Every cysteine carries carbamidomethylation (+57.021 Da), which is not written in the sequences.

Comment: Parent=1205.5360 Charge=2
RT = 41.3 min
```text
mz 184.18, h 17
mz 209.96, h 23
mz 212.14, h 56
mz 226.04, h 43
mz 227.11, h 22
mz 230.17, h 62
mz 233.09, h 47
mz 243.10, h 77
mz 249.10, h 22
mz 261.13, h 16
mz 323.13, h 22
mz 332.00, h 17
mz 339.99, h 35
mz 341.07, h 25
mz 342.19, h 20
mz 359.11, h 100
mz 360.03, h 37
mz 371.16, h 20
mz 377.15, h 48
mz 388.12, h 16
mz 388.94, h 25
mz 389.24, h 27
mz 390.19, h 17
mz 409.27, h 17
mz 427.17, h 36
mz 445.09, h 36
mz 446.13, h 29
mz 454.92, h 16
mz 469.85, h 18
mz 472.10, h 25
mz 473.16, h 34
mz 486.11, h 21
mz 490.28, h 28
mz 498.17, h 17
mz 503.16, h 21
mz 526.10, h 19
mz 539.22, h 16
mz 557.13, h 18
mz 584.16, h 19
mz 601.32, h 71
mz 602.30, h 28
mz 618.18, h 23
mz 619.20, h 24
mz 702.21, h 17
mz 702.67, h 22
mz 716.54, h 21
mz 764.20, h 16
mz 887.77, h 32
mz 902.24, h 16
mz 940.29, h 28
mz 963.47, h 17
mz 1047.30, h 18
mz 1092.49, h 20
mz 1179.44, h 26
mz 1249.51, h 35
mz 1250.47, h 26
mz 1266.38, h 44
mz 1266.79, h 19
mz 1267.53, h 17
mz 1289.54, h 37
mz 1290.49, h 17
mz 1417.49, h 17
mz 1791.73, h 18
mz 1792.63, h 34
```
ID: QTFLEPQNSVSSEETDDNKQN
Probability correct: 0.99
Also possible: none
Formula: C98H152N28O43; Calculated monoisotopic mass: 2409.0568 Da; Intensity explained: 48%; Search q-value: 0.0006; Order not fixed by the main ion series: Q1-T2, Q7-V10, E14-D16, Q20-N21
Annotation: 359.11: b3-H2O; 243.10: y2-H2O; 601.32: b5-H2O; 230.17: b2; 212.14: b2-H2O; 377.15: b3; 1266.38: y11; 473.16: b4-NH3; 1792.63: b16; 490.28: b4; 940.29: b8-H2O; 389.24: y3; 1179.44: y10; 472.10: b4-H2O; 619.20: b5; 618.18: y5; 486.11: y4-NH3; 716.54: b6; 503.16: y4; 1092.49: y9; 371.16: y3-H2O; 1791.73: y16; 963.47: y8; 261.13: y2

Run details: Enzyme used for proteolysis: trypsin. The experiment used HCD for fragmentation. Fragment tolerance: 0.5 m/z.